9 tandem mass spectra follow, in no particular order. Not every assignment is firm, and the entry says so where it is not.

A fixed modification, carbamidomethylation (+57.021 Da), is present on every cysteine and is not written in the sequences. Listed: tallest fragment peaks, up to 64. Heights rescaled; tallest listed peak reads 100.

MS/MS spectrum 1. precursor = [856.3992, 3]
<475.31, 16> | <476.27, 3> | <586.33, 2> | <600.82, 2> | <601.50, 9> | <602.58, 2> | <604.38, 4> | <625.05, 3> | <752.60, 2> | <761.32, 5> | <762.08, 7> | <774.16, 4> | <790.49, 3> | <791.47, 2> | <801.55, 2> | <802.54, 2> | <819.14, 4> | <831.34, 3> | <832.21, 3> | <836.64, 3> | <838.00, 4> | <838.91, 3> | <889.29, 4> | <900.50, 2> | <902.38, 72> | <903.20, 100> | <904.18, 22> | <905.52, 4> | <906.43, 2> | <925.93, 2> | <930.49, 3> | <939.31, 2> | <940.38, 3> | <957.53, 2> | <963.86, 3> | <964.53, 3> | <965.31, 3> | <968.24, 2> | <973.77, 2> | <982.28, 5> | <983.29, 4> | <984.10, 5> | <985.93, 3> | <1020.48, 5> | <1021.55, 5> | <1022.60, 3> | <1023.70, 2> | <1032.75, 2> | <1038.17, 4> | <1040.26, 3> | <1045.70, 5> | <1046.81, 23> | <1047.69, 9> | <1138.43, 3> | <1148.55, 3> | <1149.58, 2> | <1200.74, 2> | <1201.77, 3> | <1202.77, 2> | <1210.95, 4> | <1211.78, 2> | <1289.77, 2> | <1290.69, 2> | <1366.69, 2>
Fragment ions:
475.31: y4
604.38: y5
790.49: y6
905.52: y7
1020.48: y8
1148.55: y9
819.14: y13(2+)
1040.26: y17(2+)
601.50: b5
801.55: b7
1045.70: b9
1289.77: b11
774.16: b13(2+)
982.28: b16(2+)
1046.81: b17(2+)
476.27: y4 isotope
602.58: b5 isotope
791.47: y6 isotope
906.43: y7 isotope
1149.58: y9 isotope
1290.69: b11 isotope
Candidate: KYPVISIEDPFEQDDWEPCAK at M+1
Match probability: 90%

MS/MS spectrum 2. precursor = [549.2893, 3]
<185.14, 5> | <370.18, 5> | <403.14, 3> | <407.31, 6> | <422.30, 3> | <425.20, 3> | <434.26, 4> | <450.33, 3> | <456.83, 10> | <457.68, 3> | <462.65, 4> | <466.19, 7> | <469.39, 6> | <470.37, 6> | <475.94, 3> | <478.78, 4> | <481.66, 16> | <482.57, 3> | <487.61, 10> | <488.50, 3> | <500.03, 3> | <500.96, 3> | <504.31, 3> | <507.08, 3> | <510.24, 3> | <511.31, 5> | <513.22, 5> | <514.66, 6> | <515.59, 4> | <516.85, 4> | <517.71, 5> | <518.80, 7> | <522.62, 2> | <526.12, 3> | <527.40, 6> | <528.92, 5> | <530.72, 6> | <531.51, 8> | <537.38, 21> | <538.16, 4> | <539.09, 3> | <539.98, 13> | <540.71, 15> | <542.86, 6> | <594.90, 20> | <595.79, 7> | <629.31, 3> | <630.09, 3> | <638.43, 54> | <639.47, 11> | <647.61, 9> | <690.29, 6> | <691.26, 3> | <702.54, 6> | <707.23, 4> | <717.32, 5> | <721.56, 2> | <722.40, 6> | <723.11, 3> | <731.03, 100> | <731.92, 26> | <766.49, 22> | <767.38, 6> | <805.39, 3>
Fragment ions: none
Candidate: no reliable match

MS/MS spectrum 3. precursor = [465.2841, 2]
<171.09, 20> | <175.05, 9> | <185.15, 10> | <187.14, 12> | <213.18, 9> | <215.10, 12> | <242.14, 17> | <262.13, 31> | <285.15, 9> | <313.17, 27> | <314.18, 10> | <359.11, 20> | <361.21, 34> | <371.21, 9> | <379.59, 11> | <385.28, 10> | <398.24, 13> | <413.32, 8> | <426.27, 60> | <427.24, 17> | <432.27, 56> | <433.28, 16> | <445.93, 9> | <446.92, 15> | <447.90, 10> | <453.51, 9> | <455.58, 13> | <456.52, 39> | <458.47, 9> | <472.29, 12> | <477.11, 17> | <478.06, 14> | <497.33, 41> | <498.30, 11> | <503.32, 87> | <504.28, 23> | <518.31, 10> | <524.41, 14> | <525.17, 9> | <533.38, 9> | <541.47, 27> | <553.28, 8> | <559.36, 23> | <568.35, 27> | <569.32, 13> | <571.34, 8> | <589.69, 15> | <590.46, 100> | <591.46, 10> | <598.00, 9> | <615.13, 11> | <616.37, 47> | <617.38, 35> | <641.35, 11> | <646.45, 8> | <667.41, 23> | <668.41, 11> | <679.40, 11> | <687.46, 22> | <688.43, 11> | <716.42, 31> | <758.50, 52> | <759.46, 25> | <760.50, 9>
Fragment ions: none
Candidate: unassigned

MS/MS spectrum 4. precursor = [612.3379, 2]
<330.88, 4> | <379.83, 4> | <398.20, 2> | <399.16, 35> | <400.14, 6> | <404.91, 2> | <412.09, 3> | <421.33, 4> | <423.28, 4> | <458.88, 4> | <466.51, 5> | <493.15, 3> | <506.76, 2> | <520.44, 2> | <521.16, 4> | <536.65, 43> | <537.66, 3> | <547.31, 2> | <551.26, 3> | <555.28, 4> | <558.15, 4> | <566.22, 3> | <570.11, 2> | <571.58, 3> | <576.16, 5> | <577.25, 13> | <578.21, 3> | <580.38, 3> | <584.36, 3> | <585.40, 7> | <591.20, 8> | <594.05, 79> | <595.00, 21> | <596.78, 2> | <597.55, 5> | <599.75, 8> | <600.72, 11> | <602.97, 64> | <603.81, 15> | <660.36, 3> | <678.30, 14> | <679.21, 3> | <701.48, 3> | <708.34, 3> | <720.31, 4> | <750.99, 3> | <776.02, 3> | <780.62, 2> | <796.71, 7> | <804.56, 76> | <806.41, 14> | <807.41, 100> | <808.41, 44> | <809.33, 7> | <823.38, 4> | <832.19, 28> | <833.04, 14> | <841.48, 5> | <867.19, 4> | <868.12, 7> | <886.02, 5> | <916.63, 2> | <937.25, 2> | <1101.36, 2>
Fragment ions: none
Candidate: unknown

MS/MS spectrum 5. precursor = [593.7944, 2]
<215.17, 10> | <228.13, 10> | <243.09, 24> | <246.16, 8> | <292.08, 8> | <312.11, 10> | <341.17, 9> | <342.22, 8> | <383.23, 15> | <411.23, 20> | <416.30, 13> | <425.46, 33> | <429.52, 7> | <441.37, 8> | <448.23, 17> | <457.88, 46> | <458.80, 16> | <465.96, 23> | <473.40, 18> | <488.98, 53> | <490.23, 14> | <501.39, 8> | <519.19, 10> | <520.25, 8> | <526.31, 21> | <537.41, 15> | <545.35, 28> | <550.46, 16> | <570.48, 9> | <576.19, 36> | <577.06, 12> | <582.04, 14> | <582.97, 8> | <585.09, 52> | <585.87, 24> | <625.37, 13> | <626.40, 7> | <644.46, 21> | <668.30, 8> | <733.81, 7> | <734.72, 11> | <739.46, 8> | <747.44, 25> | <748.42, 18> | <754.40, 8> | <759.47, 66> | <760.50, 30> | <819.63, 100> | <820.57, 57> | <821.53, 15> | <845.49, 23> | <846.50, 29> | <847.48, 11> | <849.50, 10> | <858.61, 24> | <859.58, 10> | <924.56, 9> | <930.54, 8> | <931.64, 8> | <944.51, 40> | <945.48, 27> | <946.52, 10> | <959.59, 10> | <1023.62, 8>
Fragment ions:
441.37: y3
570.48: y4
845.49: y6
944.51: y7
537.41: y8(2+)
243.09: b2
1023.62: b8-NH3
215.17: a2
585.09: precursor-H2O(2+)
945.48: y7 isotope
Candidate: LEVFQEYMK
Match probability: 75%

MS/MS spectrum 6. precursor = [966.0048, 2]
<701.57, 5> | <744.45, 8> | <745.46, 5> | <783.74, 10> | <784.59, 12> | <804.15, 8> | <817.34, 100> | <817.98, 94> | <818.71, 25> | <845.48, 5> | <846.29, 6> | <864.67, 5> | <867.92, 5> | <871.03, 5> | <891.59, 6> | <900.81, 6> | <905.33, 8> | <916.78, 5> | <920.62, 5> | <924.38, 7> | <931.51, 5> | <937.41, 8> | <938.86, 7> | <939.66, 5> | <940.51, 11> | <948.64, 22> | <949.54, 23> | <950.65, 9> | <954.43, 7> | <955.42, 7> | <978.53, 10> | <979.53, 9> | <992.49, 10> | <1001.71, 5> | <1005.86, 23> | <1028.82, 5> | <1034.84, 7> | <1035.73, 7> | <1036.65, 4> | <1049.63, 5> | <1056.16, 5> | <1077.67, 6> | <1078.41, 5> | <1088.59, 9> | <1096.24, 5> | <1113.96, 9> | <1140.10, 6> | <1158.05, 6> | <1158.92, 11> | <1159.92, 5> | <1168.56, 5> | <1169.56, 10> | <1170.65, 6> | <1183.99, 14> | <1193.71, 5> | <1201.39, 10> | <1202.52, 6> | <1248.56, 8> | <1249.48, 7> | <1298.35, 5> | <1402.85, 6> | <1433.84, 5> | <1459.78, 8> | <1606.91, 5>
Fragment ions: none
Candidate: no reliable match

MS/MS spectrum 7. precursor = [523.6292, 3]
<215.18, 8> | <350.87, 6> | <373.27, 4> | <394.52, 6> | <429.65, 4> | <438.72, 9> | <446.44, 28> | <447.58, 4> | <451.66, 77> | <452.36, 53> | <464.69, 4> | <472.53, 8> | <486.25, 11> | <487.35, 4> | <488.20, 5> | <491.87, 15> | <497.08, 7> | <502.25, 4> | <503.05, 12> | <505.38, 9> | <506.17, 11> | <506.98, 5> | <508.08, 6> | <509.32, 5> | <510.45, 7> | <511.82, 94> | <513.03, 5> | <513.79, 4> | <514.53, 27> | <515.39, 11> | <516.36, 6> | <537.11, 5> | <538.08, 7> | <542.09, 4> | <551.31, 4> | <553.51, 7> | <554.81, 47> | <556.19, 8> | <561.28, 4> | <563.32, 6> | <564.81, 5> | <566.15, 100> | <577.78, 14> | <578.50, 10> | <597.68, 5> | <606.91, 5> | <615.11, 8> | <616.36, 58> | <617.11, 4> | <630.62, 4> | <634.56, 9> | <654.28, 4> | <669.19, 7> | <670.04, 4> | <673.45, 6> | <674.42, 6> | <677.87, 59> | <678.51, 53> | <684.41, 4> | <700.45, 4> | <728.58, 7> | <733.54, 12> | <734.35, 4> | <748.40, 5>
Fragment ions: none
Candidate: unassigned

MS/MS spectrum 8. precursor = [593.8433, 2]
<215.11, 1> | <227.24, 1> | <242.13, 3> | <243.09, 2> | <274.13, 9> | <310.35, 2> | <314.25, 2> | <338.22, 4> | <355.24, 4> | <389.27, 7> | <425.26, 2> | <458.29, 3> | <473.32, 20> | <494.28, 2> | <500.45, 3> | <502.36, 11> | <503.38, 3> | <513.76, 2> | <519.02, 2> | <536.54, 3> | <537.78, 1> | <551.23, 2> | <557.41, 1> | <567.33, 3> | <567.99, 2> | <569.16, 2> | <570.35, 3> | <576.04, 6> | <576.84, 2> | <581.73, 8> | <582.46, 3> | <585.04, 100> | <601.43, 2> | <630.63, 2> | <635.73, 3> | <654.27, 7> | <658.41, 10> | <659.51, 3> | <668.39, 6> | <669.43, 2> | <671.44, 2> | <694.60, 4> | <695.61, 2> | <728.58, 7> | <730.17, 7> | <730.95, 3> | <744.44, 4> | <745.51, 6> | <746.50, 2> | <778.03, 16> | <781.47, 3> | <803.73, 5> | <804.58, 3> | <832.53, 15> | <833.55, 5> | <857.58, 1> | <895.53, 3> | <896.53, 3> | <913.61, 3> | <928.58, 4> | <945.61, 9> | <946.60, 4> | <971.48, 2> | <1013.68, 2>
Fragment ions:
274.13: y2
389.27: y3
502.36: y4
658.41: y6
745.51: y7
832.53: y8
945.61: y9
473.32: y9(2+)
242.13: b2
355.24: b3
913.61: b9
928.58: y9-NH3
338.22: b3-NH3
425.26: b4-NH3
668.39: b7-NH3
781.47: b8-NH3
895.53: b9-H2O
585.04: precursor-H2O(2+)
503.38: y4 isotope
659.51: y6 isotope
669.43: b7-NH3 isotope
746.50: y7 isotope
833.55: y8 isotope
946.60: y9 isotope
Candidate: QLISSGVLDVR
Match probability: 99%
From protein: DEAH-box nuclear pre-mRNA splicing factor (CHLRE_08g358563v5, A0A2K3DG81)

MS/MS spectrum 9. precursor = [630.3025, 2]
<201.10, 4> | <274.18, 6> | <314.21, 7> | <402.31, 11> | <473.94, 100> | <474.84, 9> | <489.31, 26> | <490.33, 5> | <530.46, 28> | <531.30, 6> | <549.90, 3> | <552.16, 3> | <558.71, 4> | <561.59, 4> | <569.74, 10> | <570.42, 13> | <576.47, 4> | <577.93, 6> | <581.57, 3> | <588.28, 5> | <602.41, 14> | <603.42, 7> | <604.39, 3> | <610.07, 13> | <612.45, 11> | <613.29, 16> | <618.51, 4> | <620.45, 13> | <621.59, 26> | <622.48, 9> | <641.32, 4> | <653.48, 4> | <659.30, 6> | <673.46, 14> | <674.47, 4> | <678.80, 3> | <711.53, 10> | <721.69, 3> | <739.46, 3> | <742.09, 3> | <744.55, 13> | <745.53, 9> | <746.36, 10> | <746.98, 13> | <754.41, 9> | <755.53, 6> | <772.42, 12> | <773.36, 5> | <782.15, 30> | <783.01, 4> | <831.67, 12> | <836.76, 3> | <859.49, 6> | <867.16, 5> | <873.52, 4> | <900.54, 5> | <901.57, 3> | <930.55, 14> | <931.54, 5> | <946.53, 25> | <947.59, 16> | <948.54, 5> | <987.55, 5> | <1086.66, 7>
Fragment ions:
602.41: y5
673.46: y6
859.49: y8
201.10: b2
873.52: a9
530.46: b5 or y10(2+)
621.59: precursor-H2O(2+)
603.42: y5 isotope
674.47: y6 isotope
Candidate: EAAEEGAWGLAR
Match probability: 45%

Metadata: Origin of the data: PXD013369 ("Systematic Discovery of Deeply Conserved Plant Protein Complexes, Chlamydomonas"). The sample was prepared from Chlamydomonas reinhardtii. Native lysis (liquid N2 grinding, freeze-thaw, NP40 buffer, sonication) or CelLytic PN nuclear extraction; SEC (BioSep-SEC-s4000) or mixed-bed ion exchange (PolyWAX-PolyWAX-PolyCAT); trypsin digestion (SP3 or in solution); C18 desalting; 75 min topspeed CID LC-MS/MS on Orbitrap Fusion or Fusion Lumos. The digestion used trypsin. Low-resolution MS/MS; allow 0.5 m/z on fragment masses.